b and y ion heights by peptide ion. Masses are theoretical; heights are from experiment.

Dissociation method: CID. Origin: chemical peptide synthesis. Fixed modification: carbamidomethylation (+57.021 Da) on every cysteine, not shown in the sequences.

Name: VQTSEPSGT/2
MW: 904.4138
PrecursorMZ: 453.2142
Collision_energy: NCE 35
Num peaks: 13
177.087 6 y2+
228.134 4 b2+
264.119 1 y3+
329.182 1 b3+
361.172 100 y4+
416.214 16 b4+
490.214 29 y5+
545.257 48 b5+
642.309 2 b6+
678.294 2 y7+
729.341 6 b7+
786.363 6 b8+
806.353 1 y8+

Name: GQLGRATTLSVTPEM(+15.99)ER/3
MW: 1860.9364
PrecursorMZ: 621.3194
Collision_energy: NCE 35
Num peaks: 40
175.119 1 y1+
186.087 1 b2+
226.102 1 y3++
290.623 1 y4++
292.169 1 b6++
299.171 1 b3+
304.162 2 y2+
339.150 26 y5++
356.193 1 b4+
389.674 28 y6++
393.217 2 b8++
439.208 5 y7++
449.759 13 b9++
451.197 3 y3+
482.724 8 y8++
493.275 11 b10++
512.294 2 b5+
539.266 3 y9++
542.809 24 b11++
580.240 5 y4+
583.331 2 b6+
589.790 9 y10++
593.333 55 b12++
640.314 1 y11++
641.859 1 b13++
677.292 100 y5+
684.379 2 b7+
706.381 2 b14++
753.883 8 y13++
778.340 71 y6+
782.393 5 y14++
785.426 6 b8+
838.935 6 y15++
877.408 7 y7+
898.510 6 b9+
964.440 10 y8+
985.543 5 b10+
1077.525 1 y9+
1084.611 9 b11+
1185.659 6 b12+

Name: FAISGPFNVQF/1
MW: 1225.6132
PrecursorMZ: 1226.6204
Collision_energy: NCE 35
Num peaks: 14
419.229 1 b4+
476.250 1 b5+
507.256 2 y4+
573.303 3 b6+
654.325 2 y5+
720.372 9 b7+
751.377 23 y6+
808.399 29 y7+
834.414 14 b8+
895.431 37 y8+
933.483 80 b9+
1008.515 32 y9+
1061.542 100 b10+
1079.552 18 y10+

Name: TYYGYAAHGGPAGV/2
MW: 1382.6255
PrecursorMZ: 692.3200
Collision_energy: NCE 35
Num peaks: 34
246.145 1 y3+
265.118 26 b2+
333.172 1 y8++
343.198 19 y4+
400.219 3 y5+
428.182 13 b3+
450.222 2 y10++
457.241 11 y6+
464.203 1 b8++
478.733 1 y11++
485.203 9 b4+
492.714 2 b9++
521.225 1 b10++
560.265 81 y12++
569.751 11 b11++
594.299 31 y7+
605.270 63 b12++
633.781 55 b13++
641.796 5 y13++
648.266 20 b5+
665.337 41 y8+
719.304 10 b6+
736.374 66 y9+
790.341 9 b7+
899.437 30 y10+
927.400 17 b8+
956.458 79 y11+
984.421 4 b9+
1041.443 41 b10+
1119.522 100 y12+
1138.495 1 b11+
1209.532 16 b12+
1266.554 3 b13+
1282.585 1 y13+

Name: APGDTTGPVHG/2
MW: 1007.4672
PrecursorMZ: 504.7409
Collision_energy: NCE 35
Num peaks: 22
169.097 3 b2+
213.098 11 y2+
226.119 2 b3+
312.167 1 y3+
334.672 1 y7++
341.146 13 b4+
392.185 1 y8++
409.219 5 y4+
420.696 1 y9++
442.193 4 b5+
466.241 14 y5+
467.225 48 b10++
469.222 100 y10++
543.241 3 b6+
567.289 13 y6+
600.262 2 b7+
668.336 16 y7+
697.315 1 b8+
783.363 4 y8+
796.384 18 b9+
840.385 25 y9+
937.437 1 y10+

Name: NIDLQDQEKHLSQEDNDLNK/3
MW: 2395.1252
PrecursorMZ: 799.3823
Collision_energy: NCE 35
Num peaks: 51
228.134 1 b2+
245.137 1 y4++
261.156 1 y2+
302.158 1 y5++
343.161 6 b3+
374.240 6 y3+
424.193 2 y7++
456.245 2 b4+
488.223 1 y8++
489.267 1 y4+
531.739 1 y9++
584.304 2 b5+
588.281 2 y10++
603.310 11 y5+
611.297 6 b10++
656.810 5 y11++
667.839 7 b11++
699.331 3 b6+
711.355 6 b12++
718.337 13 y6+
720.857 8 y12++
775.384 3 b13++
785.379 2 y13++
827.389 1 b7+
839.905 2 b14++
847.379 6 y7+
849.408 8 y14++
897.419 15 b15++
906.922 18 y15++
954.440 5 b16++
956.432 3 b8+
970.951 13 y16++
975.438 5 y8+
1011.954 23 b17++
1027.493 24 y17++
1062.470 23 y9+
1068.496 9 b18++
1085.006 100 y18++
1125.517 9 b19++
1141.548 1 y19++
1175.554 6 y10+
1221.586 1 b10+
1312.613 3 y11+
1334.670 1 b11+
1421.702 1 b12+
1440.708 1 y12+
1549.760 1 b13+
1569.750 1 y13+
1678.803 1 b14+
1697.809 1 y14+
1793.830 1 b15+

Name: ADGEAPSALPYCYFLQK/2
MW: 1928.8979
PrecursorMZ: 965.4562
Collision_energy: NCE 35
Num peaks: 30
275.171 1 y2+
373.135 2 b4+
388.255 2 y3+
444.173 6 b5+
535.324 3 y4+
541.225 1 b6+
559.771 1 y8++
628.257 3 b7+
651.831 1 y10++
695.347 1 y11++
698.387 3 y5+
699.294 14 b8+
779.392 18 y13++
812.378 51 b9+
858.418 3 y6+
872.424 4 y15++
909.431 1 b10+
1021.481 1 y7+
1072.495 2 b11+
1118.534 100 y8+
1231.618 28 y9+
1232.525 25 b12+
1302.655 6 y10+
1389.687 2 y11+
1395.589 2 b13+
1486.740 38 y12+
1542.657 2 b14+
1557.777 3 y13+
1655.741 1 b15+
1783.800 2 b16+